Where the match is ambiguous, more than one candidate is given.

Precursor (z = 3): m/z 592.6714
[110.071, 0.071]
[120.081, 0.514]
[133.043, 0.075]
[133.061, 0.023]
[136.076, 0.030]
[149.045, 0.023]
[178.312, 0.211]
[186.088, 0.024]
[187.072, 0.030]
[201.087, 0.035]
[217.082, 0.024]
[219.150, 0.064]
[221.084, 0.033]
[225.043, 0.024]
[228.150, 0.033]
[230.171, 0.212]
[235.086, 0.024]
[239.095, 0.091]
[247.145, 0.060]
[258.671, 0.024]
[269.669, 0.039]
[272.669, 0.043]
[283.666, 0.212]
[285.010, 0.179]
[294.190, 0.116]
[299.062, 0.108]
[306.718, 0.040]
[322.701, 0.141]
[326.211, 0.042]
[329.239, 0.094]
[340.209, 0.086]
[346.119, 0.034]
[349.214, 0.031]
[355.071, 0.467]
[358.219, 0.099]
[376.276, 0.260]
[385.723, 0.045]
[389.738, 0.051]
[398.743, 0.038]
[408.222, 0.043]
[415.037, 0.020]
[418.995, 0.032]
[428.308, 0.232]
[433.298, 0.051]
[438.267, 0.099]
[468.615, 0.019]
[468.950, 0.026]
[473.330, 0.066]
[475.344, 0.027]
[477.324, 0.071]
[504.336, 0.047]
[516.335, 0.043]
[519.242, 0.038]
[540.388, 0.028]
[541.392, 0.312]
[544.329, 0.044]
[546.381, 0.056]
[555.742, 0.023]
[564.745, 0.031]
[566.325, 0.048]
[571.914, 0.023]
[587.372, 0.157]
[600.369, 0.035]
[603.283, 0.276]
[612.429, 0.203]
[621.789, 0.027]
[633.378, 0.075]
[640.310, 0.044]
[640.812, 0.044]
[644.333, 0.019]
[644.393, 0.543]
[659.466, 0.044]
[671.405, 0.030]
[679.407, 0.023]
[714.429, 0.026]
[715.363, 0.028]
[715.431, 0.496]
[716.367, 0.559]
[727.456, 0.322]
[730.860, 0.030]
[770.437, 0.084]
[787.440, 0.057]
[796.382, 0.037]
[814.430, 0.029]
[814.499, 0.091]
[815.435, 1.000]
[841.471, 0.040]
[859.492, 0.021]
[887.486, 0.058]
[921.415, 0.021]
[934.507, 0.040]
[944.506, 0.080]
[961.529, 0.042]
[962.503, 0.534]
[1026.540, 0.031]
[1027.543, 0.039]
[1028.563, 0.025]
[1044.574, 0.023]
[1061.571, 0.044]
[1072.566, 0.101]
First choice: (+229.16)-EEDLVFVAGAT(-18.01)GK(+229.16)
Posterior probability: 90%
Modified residues: a TMT 6/10/11-plex tag on the N-terminus, dehydration on T11 and a TMT 6/10/11-plex tag on K13 | Molecular formula: C75[13C]8H132N16[15N]2O24 | Error: +3.0 ppm | Cleavages seen: 10 of 12 | Observed mass: 1774.992 Da | Order not fixed by the main ion series: E1-D3
Peaks accounted for: b5 at 815.435 | b4 at 716.367 | y5 at 644.393 | b6 at 962.503 | immonium F at 120.081 | y6 at 715.431 | b3 at 603.283 | y1 at 376.276 | tag ion at 230.171 | y4 at 587.372 | y5++ at 322.701 | y4++ at 294.190 | y6++ at 358.219 | y7 at 814.499 | int. VF-CO at 219.150 | int. VF at 247.145 | a5 at 787.440 | y2 at 433.298 | b7 at 1061.571 | y3 at 516.335 | a6 at 934.507 | y6-H2O++ at 349.214 | y3++ at 258.671

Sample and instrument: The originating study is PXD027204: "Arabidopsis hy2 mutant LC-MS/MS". Derived from Arabidopsis thaliana. Sample details: strain: Col-4; material: seedlings; genotype: wild type; medium: half-strength Murashige and Skoog, 1% sucrose, agar; fraction: 5. Proteolysis: trypsin. MS instrument: Orbitrap Fusion Lumos | fragmentation: HCD.